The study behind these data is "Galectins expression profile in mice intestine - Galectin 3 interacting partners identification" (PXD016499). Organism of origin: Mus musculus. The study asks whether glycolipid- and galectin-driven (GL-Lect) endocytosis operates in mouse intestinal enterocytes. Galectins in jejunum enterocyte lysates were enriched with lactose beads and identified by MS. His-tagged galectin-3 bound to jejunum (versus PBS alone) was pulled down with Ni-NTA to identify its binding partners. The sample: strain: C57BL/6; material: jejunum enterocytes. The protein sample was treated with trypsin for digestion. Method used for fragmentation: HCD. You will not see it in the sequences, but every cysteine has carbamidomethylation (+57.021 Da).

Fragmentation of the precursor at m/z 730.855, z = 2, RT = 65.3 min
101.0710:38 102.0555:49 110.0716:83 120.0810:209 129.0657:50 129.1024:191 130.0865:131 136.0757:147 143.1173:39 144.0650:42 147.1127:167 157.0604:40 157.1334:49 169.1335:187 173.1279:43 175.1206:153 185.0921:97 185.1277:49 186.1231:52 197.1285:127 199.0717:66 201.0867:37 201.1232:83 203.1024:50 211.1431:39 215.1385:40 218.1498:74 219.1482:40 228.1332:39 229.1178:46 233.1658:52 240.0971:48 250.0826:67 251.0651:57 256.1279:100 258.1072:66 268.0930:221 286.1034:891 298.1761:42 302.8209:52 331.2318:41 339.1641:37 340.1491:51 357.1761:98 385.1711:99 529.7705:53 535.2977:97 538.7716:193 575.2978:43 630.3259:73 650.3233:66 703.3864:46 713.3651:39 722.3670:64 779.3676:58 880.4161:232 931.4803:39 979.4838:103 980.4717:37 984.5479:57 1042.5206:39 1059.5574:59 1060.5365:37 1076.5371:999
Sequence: (ac)-ENVPVTEDNFVR 85%
Elemental formula: C63H97N17O23
Calculated mass: 1459.6943 Da
Matched intensity: 61%
Protein match: Quinone oxidoreductase-like protein 1 (Cryzl1, Q921W4)
Identified fragments: y9 at 1076.54 | b2 at 286.10 | y7 at 880.42 | b2-H2O at 268.09 | imm(F) at 120.08 | y9(2+) at 538.77 | int. VP-CO at 169.13 | y1 at 175.12 | int. VP at 197.13 | y8 at 979.48 | b3 at 385.17 | a3 at 357.18 | y4 at 535.30 | int. VT at 201.12 | a2 at 258.11 | y5 at 650.32 | y6 at 779.37 | y9-H2O(2+) at 529.77 | imm(E) at 102.06 | int. VT-CO at 173.13 | int. PVT at 298.18 | a1 at 144.07